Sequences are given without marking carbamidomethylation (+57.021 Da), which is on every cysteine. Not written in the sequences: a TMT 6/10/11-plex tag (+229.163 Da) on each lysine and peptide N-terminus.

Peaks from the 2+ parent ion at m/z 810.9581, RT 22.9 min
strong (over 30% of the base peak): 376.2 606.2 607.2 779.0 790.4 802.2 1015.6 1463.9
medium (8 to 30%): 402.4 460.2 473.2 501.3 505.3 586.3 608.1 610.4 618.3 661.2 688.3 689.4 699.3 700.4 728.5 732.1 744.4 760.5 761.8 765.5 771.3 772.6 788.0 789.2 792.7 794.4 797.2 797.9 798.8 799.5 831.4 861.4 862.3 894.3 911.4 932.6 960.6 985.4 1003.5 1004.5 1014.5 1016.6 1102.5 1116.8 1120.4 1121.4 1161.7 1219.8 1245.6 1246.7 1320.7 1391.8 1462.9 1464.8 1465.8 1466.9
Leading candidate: ATVCEAAALEK (prob. 99%)
Chemical formula: C64[13C]8H123N15[15N]2O22S
Calculated mass: 1619.8958 Da
Share of listed intensity explained: 42%
Cleavages seen: 10 of 10
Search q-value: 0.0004
Species: Homo sapiens
Precursor neutral mass: 1619.902 Da
Ions assigned:
mz,ion
802.2,p-H2O(2+)
790.4,b5
376.2,y1
689.4,y4
1003.5,b8
760.5,y5
1120.4,y8
618.3,y3
505.3,y2
1245.6,b10
831.4,y6
861.4,b6
501.3,b3
1320.7,y10
661.2,b4
960.6,y7
610.4,y9(2+)
1246.7,b10 iso1
985.4,b8-H2O
1004.5,b8 iso1
862.3,b6 iso1
1102.5,y8-H2O

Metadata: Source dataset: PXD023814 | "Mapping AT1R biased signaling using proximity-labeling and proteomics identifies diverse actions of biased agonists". The sample is from Homo sapiens. Proteolysis was carried out with trypsin. MS/MS fragmentation: CID. MS2 resolution: low (0.5 m/z tolerance).